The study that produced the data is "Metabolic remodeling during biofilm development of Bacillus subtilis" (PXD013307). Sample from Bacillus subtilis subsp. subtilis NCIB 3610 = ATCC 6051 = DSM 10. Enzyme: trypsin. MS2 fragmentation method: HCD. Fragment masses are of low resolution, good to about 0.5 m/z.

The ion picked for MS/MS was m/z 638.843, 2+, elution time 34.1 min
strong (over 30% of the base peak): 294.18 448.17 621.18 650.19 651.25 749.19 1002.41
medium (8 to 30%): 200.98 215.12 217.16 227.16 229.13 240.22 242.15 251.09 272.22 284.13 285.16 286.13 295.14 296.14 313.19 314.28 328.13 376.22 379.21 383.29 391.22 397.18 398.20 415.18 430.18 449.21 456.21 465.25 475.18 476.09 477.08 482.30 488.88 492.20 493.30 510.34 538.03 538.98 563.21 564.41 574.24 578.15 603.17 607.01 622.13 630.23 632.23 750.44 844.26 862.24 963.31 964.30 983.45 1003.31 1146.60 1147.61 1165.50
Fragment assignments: 294.18 [y2]; 621.18 [y5]; 749.19 [y6]; 862.24 [y7]; 963.31 [y8]; 482.30 [y8(2+)]; 538.98 [y9(2+)]; 574.24 [y10(2+)]; 200.98 [b2]; 415.18 [b4]; 983.45 [b9]; 603.17 [y5-H2O]; 397.18 [b4-H2O]; 622.13 [y5+i]; 964.30 [y8+i]
Peptide call: EALTIKPDDFK, probability 99%
Chemical formula: C58H93N13O19
Backbone bonds with an ion: 7 of 10
Source protein: Bifunctional cytochrome P450/NADPH--P450 reductase 2 (cypB, O08336)
Location: 438-448
Order not fixed by the main ion series: P7-D9, F10-K11